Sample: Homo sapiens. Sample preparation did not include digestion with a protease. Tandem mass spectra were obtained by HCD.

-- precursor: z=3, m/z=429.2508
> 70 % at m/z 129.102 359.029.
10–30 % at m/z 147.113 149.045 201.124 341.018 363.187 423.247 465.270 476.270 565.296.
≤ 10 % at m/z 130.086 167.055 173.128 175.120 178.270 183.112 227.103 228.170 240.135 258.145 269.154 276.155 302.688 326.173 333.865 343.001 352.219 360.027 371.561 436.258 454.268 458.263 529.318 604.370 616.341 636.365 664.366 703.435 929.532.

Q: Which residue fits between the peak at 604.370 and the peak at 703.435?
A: Observed difference: 99.065. Matching residue: valine (V). Residue mass: 99.068.

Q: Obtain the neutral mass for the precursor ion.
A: 1284.731 Da, i.e. (m/z − 1.00728) × 3.

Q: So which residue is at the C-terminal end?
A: That is lysine (K).

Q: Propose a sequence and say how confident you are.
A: EVKPEVKISEK (very high)

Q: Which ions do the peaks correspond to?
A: y1-H2O 129.102, y1-NH3 130.086, y1 147.113, a2 201.124, y2-H2O 258.145, y2 276.155, y5++ 302.688, internal-PEV 326.173, y6++ 352.219, y3 363.187, p-H2O+++ 423.247, b4-H2O 436.258, b4 454.268, y4-H2O 458.263, y8++ 465.270, y4 476.270, y9++ 529.318, b5-H2O 565.296, y5 604.370, b6-H2O 664.366, y6 703.435, y8 929.532